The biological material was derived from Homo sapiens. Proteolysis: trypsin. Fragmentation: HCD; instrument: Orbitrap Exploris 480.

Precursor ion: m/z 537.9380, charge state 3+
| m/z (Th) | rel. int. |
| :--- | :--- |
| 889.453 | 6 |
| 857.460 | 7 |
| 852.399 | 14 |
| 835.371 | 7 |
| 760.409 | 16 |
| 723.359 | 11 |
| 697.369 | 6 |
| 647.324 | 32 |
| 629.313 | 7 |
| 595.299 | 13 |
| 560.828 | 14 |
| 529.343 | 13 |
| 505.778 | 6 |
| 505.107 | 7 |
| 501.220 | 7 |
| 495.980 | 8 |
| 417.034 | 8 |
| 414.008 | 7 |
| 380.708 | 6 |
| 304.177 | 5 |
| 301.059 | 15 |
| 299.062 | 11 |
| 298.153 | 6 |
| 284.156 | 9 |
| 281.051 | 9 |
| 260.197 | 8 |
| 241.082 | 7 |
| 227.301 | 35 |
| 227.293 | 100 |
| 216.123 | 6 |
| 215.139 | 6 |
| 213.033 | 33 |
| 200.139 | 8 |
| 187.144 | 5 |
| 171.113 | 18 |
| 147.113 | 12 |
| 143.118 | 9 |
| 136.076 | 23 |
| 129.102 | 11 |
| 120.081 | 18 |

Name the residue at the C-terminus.
Residue: lysine (K).

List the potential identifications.
1. FRYQQELEEEIK - 0.99

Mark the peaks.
{"147.11": "y1", "260.20": "y2", "647.32": "y5", "760.41": "y6", "380.71": "y6++", "889.45": "y7", "304.18": "b2", "595.30": "b4", "298.15": "b4++", "723.36": "b5", "852.40": "b6", "129.10": "y1-H2O", "629.31": "y5-H2O", "835.37": "b6-NH3", "501.22": "internal ELEE", "120.08": "imm(F)", "136.08": "imm(Y)"}

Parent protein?
Atlastin-3 (ATL3, Q6DD88), residues 411 to 422.

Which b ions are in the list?
b2, b4, b5 and b6.

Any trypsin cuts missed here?
Missed after R2; count 1.

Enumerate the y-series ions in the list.
y1, y2, y5, y6 and y7.